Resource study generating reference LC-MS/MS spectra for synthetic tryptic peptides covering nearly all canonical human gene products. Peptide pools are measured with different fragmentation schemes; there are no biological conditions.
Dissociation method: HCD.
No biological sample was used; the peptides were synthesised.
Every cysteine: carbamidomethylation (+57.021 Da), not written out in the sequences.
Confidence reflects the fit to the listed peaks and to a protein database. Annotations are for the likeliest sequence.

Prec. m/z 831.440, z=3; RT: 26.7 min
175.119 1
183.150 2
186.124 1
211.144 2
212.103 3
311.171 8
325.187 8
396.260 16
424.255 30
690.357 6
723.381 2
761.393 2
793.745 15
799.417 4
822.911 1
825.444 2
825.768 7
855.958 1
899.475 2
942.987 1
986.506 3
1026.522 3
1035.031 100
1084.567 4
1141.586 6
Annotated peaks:
175.12 y1 +R
799.42 y15^2+
855.96 y16^2+ +L
899.48 y17^2+ +S
942.99 y18^2+ +S
1035.03 y20^2+ +PS
1084.57 y21^2+ +V
723.38 y21^3+
1141.59 y22^2+ +N
761.39 y22^3+
793.75 y23^3+ +P
211.14 b2 +LP
325.19 b3 +N
424.26 b4 +V
1026.52 y20-NH3^2+
183.15 a2
396.26 a4
825.77 p-NH3^3+
212.10 int PN
311.17 int PNV
Peptide: LPNVPSSSLPAQPNRKPGMSSTAR [strong, 90%]
Modifications: none
Formula: C105H178N34O34S
Monoisotopic mass: 2491.2965 Da
Matched intensity: 94%
Bond coverage: 9 of 23